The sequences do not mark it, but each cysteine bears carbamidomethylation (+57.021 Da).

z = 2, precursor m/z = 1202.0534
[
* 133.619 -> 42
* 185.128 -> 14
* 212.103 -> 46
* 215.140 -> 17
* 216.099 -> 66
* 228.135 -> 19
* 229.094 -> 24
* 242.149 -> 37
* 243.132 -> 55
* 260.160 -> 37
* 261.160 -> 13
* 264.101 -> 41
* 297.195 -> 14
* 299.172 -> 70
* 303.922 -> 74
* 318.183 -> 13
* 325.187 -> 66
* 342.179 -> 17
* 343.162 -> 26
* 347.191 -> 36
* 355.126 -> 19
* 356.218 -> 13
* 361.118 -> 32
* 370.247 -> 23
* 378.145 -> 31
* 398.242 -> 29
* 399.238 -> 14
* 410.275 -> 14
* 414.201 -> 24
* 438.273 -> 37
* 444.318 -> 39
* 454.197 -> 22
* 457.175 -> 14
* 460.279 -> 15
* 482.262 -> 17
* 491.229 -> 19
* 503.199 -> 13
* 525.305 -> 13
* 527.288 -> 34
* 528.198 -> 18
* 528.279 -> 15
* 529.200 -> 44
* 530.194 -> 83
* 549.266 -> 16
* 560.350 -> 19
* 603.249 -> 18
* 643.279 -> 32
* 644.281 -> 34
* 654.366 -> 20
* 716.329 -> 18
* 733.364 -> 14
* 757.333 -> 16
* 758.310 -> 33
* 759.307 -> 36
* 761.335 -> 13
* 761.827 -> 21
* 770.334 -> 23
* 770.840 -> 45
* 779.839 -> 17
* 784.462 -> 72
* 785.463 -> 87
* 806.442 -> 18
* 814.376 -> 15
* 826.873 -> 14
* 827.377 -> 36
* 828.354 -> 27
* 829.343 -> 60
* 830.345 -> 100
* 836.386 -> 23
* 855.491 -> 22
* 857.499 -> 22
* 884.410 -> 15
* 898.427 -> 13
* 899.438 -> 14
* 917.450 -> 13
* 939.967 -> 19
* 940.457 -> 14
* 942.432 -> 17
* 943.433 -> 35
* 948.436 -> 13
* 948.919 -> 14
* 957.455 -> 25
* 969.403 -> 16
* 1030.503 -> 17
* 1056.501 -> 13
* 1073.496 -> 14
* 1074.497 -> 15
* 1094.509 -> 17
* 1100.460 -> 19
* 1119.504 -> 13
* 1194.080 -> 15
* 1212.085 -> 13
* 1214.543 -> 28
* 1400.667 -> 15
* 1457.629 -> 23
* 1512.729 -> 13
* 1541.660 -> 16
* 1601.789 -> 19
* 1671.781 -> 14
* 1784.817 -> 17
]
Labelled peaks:
* 264.101 = y(2)
* 355.126 = b(3)-H2O
* 361.118 = y(3)-NH3
* 378.145 = y(3)
* 491.229 = y(4)
* 603.249 = y(5)-NH3
* 716.329 = y(6)-NH3
* 733.364 = y(6)
* 770.334 = b(13)-H2O++
* 826.873 = b(14)-H2O++
* 827.377 = b(14)-NH3++
* 948.436 = b(16)-NH3++
* 969.403 = b(8)
* 1100.460 = b(9)
Call: EENLSMHQMLDQTLLELNNM
Reliability: highly likely, 90%
PTMs: none | Calculated monoisotopic mass: 2402.0916 Da | Cleavages seen: 6 of 19 | Measured neutral mass: 2402.092 Da

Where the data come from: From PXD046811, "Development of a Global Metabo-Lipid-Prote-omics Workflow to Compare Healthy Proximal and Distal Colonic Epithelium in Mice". Source organism: Mus musculus. Recorded for this sample: genotype: wild type; health: healthy. Proteolytic enzyme: trypsin. The instrument in this experiment was Q Exactive HF-X; ions were fragmented by HCD.